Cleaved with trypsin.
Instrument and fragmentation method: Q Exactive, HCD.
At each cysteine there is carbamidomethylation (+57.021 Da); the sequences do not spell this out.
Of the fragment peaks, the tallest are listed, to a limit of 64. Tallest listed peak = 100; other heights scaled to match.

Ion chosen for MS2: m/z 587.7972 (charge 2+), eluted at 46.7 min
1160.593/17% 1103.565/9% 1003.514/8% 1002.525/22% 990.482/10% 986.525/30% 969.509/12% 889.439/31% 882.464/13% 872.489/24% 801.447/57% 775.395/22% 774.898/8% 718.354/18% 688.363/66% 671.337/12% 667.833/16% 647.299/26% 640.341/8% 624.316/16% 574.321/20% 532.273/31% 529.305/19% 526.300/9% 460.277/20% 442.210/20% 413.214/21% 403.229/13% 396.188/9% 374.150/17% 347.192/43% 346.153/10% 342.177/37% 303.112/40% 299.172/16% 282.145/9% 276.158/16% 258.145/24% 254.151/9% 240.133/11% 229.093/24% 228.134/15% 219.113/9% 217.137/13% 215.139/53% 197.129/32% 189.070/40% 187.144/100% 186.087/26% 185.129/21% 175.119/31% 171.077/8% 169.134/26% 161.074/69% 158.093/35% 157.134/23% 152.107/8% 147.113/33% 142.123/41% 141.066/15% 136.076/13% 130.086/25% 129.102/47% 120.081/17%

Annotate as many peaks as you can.
147.113 is y1 | 276.158 is y2 | 347.192 is y3 | 460.277 is y4 | 574.321 is y5 | 688.363 is y6 | 801.447 is y7 | 872.489 is y8 | 986.525 is y9 | 189.070 is b2 | 303.112 is b3 | 374.150 is b4 | 129.102 is y1-18 | 130.086 is y1-17 | 258.145 is y2-18 | 671.337 is y6-17 | 969.509 is y9-17 | 161.074 is a2 | 346.153 is a4 | 299.172 is internal NAL | 342.177 is internal LNN | 413.214 is internal NALN

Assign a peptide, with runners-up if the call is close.
GMNALNNLAEK 99%

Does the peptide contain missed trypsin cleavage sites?
No.